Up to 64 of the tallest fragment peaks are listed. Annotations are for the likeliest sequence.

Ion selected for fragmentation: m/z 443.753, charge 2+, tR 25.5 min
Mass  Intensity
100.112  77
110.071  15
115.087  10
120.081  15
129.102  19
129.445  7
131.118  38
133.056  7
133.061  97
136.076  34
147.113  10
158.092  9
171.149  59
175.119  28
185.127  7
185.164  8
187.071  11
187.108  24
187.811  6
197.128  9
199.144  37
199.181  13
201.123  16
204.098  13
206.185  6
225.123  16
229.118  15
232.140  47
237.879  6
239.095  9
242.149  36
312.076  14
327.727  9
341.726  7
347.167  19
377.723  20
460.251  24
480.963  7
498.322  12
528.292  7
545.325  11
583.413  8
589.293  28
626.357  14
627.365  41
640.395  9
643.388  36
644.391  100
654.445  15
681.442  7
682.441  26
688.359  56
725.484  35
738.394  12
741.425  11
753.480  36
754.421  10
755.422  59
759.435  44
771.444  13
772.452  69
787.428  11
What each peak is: 175.119 = y1 +R, 232.140 = y2 +G, 347.167 = y3 +D, 460.251 = y4 +I, 589.293 = y5 +E, 688.359 = y6 +V, 787.428 = y7 +V, 199.144 = b2 +VV, 158.092 = y1-NH3, 171.149 = a2
Top hit: VVVEIDGR
Est. probability: 99%
Modifications: none | Calculated monoisotopic mass: 885.4920 Da | Explained intensity: 22% | Cleavages seen: 7 of 7 | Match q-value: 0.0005 | Precursor neutral mass: 885.491 Da | Order taken from the database: none

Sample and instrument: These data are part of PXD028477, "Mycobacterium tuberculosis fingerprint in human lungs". Species in the dataset: Homo sapiens and Mycobacterium tuberculosis H37Rv. Sample conditions: material: exhaled breath condensate; extract: total protein, trypsin digest. The peptides come from proteins digested with trypsin. Instrument = Q Exactive HF-X.